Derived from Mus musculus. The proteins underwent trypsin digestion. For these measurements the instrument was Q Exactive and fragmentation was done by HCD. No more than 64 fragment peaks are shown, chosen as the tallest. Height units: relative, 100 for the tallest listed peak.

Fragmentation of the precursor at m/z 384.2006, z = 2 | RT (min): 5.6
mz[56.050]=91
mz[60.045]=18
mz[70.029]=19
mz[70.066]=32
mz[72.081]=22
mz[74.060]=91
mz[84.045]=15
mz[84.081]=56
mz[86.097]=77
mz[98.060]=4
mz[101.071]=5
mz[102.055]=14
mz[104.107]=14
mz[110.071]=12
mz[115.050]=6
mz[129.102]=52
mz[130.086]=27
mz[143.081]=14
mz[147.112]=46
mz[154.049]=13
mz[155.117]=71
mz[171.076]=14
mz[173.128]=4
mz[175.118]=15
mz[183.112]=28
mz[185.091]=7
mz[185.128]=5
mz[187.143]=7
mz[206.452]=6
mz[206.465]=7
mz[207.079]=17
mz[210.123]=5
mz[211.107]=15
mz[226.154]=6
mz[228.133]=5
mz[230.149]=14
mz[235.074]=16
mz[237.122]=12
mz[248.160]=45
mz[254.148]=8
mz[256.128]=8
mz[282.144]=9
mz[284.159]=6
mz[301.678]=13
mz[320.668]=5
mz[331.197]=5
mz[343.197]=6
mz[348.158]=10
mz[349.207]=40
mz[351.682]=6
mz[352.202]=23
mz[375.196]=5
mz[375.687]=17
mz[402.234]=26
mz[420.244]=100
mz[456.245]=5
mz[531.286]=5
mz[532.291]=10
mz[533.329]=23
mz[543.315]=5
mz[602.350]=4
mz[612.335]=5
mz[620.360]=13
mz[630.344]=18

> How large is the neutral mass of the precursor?
Subtract 1.00728 from the m/z and multiply the result by 2: 766.387 Da.

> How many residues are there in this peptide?
It contains 7 residues.

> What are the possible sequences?
#1 M(+15.99)SIATTK [99%]

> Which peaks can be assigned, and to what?
ion	m/z
imm. S	60.045
imm. T	74.060
imm. K-NH3	84.081
imm. L/I	86.097
y1-H2O+	129.102
y1-NH3+	130.086
y1+	147.112
b2-CH4SO+	171.076
a2+	207.079
y2-H2O+	230.149
b2+	235.074
y2+	248.160
b3-CH4SO+	284.159
y6-H2O++	301.678
y3-H2O+	331.197
b3+	348.158
y3+	349.207
prec-CH4SO++	352.202
prec-H2O++	375.196
prec-NH3++	375.687
y4-H2O+	402.234
y4+	420.244
b5-CH4SO+	456.245
y5+	533.329
y6-H2O+	602.350
y6+	620.360

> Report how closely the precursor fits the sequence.
By calculation the m/z is 384.2020, which means an error of -3.7 ppm.